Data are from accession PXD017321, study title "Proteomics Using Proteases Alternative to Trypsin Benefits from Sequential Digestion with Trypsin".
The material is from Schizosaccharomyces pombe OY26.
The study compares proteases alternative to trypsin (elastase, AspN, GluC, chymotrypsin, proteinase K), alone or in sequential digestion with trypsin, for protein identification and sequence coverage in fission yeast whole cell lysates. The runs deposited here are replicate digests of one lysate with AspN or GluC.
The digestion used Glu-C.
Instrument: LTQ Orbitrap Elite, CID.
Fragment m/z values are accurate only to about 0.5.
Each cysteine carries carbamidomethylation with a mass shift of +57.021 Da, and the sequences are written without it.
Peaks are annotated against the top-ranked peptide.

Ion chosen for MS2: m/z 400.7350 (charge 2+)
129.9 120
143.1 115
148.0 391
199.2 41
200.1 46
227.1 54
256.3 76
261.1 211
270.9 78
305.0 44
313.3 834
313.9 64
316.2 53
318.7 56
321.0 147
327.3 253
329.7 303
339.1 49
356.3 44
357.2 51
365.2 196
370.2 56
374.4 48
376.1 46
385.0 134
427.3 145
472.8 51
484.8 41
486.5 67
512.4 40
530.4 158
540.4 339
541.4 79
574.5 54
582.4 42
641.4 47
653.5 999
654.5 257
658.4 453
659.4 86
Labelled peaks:
- y1, 148.0
- y2, 261.1
- y4, 530.4
- y5, 658.4
- y5^2+, 329.7
- y6^2+, 365.2
- b2, 143.1
- b4, 427.3
- b5, 540.4
- b6, 653.5
- b6^2+, 327.3
- y5-NH3, 641.4
- b5 isotope, 541.4
- b6 isotope, 654.5
- y5 isotope, 659.4
Peptide call: AAQRLLE - 99%
Error: +0.3 ppm | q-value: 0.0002 | From protein: T-complex protein 1 subunit delta (cct4, P50999) | Residues: 420-426 | Species: Schizosaccharomyces pombe | Neutral mass: 799.455 Da